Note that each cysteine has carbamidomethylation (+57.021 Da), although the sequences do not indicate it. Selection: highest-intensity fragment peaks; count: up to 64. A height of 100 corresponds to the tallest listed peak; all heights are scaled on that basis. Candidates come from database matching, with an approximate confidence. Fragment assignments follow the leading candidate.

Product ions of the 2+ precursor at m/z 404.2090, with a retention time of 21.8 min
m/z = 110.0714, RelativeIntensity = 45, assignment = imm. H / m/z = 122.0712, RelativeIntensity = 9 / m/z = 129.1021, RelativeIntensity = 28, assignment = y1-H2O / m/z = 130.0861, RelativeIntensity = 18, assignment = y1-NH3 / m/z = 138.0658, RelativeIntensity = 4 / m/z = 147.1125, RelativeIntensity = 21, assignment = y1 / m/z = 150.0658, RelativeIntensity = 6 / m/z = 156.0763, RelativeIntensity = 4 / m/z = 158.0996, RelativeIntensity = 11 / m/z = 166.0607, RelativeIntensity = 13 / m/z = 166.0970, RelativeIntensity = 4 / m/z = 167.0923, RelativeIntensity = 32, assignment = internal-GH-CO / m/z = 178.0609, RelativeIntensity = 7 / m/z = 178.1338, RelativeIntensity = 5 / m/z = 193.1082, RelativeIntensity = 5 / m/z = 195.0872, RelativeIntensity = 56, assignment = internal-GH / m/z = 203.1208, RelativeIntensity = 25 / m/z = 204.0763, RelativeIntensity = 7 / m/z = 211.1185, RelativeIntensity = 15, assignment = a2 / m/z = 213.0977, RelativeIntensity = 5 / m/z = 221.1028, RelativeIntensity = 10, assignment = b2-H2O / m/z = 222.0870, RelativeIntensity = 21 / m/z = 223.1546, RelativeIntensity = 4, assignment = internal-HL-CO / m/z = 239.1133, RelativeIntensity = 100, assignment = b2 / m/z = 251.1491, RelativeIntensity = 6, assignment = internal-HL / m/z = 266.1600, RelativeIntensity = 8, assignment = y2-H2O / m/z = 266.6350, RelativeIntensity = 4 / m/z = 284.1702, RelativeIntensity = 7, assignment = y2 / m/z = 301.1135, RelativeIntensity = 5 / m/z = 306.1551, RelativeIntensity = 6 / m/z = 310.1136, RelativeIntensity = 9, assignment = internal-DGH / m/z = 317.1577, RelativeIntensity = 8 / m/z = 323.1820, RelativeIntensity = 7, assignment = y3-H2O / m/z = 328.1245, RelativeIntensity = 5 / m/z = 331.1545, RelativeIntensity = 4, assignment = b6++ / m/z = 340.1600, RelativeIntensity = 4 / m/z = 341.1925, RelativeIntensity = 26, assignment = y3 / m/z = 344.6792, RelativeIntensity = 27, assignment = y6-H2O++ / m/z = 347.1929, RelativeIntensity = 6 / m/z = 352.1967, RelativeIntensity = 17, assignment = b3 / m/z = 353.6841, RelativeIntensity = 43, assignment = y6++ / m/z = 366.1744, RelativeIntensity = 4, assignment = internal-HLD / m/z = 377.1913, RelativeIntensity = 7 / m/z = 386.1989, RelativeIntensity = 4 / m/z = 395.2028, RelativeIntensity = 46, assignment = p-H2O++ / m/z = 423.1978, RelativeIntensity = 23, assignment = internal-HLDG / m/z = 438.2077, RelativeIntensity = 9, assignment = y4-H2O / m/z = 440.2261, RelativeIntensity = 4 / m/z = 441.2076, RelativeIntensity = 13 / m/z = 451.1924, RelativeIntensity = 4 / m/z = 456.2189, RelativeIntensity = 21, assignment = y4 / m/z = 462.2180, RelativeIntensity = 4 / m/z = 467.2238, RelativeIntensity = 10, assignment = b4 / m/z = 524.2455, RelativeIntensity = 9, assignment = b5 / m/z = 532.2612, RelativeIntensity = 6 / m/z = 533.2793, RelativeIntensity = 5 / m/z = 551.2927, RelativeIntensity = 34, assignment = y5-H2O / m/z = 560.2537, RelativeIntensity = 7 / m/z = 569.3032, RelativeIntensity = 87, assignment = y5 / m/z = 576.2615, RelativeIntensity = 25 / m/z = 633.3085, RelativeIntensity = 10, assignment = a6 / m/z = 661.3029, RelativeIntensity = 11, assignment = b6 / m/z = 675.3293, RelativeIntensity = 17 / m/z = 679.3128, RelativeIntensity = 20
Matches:
  THLDGHK [firm]
Chemical formula: C34H54N12O11; Mass error: -0.1 ppm; Bonds covered: 6 of 6; Protein: DnaJ homolog subfamily B member 11 (DNAJB11, Q9UBS4); Location: 278-284; Organism: Homo sapiens; Residues whose order the peaks leave open: none

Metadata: Sample organism: Homo sapiens. Fragment ions were generated by HCD.